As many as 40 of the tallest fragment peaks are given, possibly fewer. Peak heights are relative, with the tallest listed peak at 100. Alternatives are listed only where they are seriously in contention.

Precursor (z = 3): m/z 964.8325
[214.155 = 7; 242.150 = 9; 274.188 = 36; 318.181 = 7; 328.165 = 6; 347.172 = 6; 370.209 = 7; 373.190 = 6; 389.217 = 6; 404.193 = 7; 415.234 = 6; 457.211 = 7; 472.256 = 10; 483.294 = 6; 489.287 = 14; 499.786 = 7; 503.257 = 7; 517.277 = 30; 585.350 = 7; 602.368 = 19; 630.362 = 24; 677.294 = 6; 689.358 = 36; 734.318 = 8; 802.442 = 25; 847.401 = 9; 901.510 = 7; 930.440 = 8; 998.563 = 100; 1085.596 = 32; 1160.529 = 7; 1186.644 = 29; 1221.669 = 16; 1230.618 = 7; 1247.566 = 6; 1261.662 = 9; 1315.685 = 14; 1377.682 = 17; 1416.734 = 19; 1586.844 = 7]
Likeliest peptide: IFGAAGIPVMEGYGLTETSPVISVNDVR
Est. probability: 0.99
Alternatives: n/a
Mods: none; Elemental formula: C129H206N32O41S; Bond coverage: 15 of 27; Neutral mass: 2891.476 Da; Order not fixed by the main ion series: I1-G3, A5-G6, P8-Y13, G14-L15, S23-V24, N25-D26, V27-R28
Fragment annotation:
[214.155 = 7 = n/a; 242.150 = 9 = internal AGI; 274.188 = 36 = y2; 318.181 = 7 = b3; 328.165 = 6 = n/a; 347.172 = 6 = internal FGAA; 370.209 = 7 = n/a; 373.190 = 6 = n/a; 389.217 = 6 = b4; 404.193 = 7 = n/a; 415.234 = 6 = n/a; 457.211 = 7 = internal PVME; 472.256 = 10 = n/a; 483.294 = 6 = n/a; 489.287 = 14 = n/a; 499.786 = 7 = y9^2; 503.257 = 7 = y4; 517.277 = 30 = b6; 585.350 = 7 = n/a; 602.368 = 19 = a7; 630.362 = 24 = b7; 677.294 = 6 = internal PVMEGY; 689.358 = 36 = y6; 734.318 = 8 = n/a; 802.442 = 25 = y7; 847.401 = 9 = n/a; 901.510 = 7 = y8; 930.440 = 8 = n/a; 998.563 = 100 = y9; 1085.596 = 32 = y10; 1160.529 = 7 = n/a; 1186.644 = 29 = y11; 1221.669 = 16 = n/a; 1230.618 = 7 = n/a; 1247.566 = 6 = n/a; 1261.662 = 9 = n/a; 1315.685 = 14 = y12; 1377.682 = 17 = n/a; 1416.734 = 19 = y13; 1586.844 = 7 = y15]

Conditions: The sample analysed here came from Maribacter sp. MAR_2009_72. Cells pelleted, bead-beating lysis, short SDS-PAGE run, in-gel trypsin digestion, C18 desalting; EASY-nLC 1200 with self-packed C18 column, 85 min gradient, Q Exactive HF data-dependent top 15 acquisition, label-free quantification. Experimental condition: strain: MAR_2009_72 (DSM 29384); material: cells; medium: HaHa_100V with 0.3 g/L casamino acids; treatment: galactose; dose: 2 g/L; time: harvest at OD600 0.25. enzyme=trypsin. Recorded with HCD fragmentation (instrument: Q Exactive HF).